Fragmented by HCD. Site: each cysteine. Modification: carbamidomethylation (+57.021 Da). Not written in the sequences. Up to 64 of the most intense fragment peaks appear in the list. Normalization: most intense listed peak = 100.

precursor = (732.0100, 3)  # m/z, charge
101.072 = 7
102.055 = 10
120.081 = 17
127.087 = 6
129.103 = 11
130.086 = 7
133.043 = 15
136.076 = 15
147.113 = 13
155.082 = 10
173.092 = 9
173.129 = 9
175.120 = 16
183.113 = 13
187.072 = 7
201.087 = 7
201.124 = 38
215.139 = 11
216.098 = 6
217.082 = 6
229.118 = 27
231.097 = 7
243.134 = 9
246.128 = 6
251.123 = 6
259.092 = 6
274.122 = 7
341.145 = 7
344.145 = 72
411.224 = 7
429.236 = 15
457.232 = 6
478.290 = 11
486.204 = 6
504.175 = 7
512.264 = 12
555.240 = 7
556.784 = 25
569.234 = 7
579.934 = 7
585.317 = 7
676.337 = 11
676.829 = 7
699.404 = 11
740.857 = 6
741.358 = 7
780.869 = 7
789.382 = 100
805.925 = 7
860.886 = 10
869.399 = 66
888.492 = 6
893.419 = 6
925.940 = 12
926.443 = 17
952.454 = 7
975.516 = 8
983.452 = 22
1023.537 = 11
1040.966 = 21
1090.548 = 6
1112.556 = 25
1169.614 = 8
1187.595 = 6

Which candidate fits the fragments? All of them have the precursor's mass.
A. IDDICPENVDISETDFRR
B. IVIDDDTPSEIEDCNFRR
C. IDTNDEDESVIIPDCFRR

Option: A; peptide: IDDICPENVDISETDFRR. Matches (b and y ions) = 13 for A, 3 for B and 5 for C.

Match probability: 99%
Matched peaks: E immonium = 102.06, F immonium = 120.08, C(cam) immonium = 133.04, y1 = 175.12, a2 = 201.12, int. SE = 217.08, b2 = 229.12, int. ET = 231.10, int. IC-CO = 246.13, int. IC = 274.12, int. PEN = 341.15, b3 = 344.15, a4 = 429.24, b4 = 457.23, y3 = 478.29, int. DICP = 486.20, int. DDIC = 504.18, y8^2+ = 512.26, int. PENVD = 555.24, y11^2+ = 676.34, y12^2+ = 740.86, y12^2+ iso1 = 741.36, y13-NH3^2+ = 780.87, y13^2+ = 789.38, y14-NH3^2+ = 860.89, y14^2+ = 869.40, y7-NH3 = 893.42, y15^2+ = 925.94, y15^2+ iso1 = 926.44, y16^2+ = 983.45, y17^2+ = 1040.97